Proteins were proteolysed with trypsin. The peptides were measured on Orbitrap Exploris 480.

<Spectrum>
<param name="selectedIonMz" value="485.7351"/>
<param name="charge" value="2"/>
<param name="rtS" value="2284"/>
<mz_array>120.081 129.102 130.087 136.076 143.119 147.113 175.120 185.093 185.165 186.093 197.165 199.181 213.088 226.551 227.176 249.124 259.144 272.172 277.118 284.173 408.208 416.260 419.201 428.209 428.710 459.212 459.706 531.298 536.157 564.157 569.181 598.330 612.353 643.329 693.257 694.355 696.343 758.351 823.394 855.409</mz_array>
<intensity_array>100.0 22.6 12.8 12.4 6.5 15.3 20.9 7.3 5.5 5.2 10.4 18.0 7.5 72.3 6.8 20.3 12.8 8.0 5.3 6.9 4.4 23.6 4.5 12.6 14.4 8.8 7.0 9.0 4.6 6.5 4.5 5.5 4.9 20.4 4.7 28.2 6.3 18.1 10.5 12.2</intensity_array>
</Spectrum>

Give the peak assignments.
175.120: y1; 416.260: y3; 531.298: y4; 694.355: y5; 823.394: y6; 277.118: b2; 249.124: a2; 120.081: imm(F); 136.076: imm(Y)

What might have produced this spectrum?
FEYDIQR
Posterior probability: 0.99

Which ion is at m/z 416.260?
The peak at m/z 416.260 comes from y3, that is, the last 3 residues (IQR), charge 1+.

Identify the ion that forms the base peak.
m/z 120.081 represents imm(F), namely the immonium ion of phenylalanine.

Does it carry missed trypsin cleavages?
Zero.